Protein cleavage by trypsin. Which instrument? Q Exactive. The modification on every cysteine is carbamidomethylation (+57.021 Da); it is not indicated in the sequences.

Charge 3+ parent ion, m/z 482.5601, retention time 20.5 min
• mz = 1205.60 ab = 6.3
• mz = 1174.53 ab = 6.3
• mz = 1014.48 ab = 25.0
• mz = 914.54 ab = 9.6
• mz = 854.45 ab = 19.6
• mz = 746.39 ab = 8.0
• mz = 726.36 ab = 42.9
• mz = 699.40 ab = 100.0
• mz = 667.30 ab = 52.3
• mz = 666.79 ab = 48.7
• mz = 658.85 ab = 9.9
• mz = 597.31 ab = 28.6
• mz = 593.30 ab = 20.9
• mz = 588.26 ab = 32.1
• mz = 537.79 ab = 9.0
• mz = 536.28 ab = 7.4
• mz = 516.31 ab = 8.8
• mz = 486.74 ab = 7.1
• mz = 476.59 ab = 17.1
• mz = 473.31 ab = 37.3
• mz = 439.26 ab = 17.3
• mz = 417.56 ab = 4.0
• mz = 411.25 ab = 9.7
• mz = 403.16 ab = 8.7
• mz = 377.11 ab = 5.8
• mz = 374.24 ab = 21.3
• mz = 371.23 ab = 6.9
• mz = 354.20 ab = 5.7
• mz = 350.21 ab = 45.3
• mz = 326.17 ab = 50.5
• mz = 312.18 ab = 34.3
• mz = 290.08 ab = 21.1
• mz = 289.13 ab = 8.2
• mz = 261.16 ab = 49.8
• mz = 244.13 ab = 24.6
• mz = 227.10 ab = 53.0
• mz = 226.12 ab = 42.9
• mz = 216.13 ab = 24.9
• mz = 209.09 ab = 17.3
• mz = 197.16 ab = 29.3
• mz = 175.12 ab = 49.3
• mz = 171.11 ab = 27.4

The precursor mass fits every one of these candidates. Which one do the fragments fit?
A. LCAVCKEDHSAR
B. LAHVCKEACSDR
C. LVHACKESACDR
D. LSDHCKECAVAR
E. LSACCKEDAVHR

Choice E (LSACCKEDAVHR).

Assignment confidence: 99%
Peak identities: 175.12 is y_1 | 312.18 is y_2 | 411.25 is y_3 | 597.31 is y_5 | 726.36 is y_6 | 854.45 is y_7 | 1014.48 is y_8 | 666.79 is y_11 2+ | 667.30 is y_11 2+ iso1